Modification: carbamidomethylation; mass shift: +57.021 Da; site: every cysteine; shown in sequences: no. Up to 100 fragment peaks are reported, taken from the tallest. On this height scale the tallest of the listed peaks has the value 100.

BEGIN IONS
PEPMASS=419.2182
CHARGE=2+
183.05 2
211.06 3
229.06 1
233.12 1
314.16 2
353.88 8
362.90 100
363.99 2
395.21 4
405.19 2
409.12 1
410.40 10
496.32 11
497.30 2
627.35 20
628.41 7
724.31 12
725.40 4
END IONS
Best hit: IPMTYGR [0.99]
Calculated mass: 836.4215 Da; Explained intensity: 94%; Bonds covered: 4 of 6; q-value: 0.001; From protein: Probable L-ascorbate peroxidase 7, chloroplastic (APX7, Q7XJ02); Residues: 193-199; Organism: Oryza sativa; Precursor neutral mass: 836.422 Da; Residues whose order the peaks leave open: Y5-R7
Peak assignments:
m/z 211.06: b_2+
m/z 353.88: y_6-H2O++
m/z 362.90: y_6++
m/z 395.21: y_3+
m/z 410.40: precursor-H2O++
m/z 496.32: y_4+
m/z 497.30: y_4+ 13C
m/z 627.35: y_5+
m/z 628.41: y_5+ 13C
m/z 724.31: y_6+
m/z 725.40: y_6+ 13C

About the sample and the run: The sample originates from Oryza sativa. Experimental condition: material: undifferentiated cultured cells; extract: tryptic digest. Digestion was done with trypsin. Acquired on LTQ Orbitrap. Fragments were measured at unit resolution, so match them within 0.5 m/z.